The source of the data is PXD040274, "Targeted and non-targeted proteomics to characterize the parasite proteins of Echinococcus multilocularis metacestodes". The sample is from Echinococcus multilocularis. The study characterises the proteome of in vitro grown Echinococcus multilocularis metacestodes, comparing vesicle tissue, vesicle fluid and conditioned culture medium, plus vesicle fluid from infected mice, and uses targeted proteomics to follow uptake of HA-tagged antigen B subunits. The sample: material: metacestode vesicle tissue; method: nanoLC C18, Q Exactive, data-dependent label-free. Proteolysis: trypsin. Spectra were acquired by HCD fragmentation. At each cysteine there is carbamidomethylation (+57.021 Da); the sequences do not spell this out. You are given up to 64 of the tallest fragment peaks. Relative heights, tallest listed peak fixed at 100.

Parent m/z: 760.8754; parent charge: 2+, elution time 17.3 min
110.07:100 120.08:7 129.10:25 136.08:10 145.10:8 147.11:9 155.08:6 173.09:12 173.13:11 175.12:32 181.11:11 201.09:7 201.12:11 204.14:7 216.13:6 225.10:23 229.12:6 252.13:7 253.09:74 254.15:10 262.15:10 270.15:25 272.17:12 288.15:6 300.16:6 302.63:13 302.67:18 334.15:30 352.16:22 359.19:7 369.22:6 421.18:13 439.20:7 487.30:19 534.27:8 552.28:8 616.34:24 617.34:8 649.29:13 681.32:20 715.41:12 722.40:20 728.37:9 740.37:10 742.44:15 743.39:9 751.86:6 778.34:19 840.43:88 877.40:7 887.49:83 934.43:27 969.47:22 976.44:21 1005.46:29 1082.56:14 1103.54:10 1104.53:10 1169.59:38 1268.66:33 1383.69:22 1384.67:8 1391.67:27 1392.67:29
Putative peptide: HDVSLEPSQQQPR (prob. 0.99)
Elemental formula: C63H101N21O23
Calculated monoisotopic mass: 1519.7379 Da
Bond coverage: 9 of 12
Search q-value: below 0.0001
Protein match: Expressed conserved protein (EmuJ_000573000, A0A068Y567)
Protein positions: 815-827
Organism: Echinococcus multilocularis
Precursor neutral mass: 1519.736 Da
Order not fixed by the main ion series: S8-Q11
Peak identities:
H immonium	110.07
int SL-CO	173.13
y1	175.12
int SL	201.12
a2	225.10
b2	253.09
y2	272.17
b3-H2O	334.15
b3	352.16
b4-H2O	421.18
b4	439.20
b5-H2O	534.27
b5	552.28
b6	681.32
y6	743.39
prec-H2O 2+	751.86
y7	840.43
y8	969.47
b9-NH3	976.44
y9	1082.56
y10	1169.59
y11	1268.66
y12	1383.69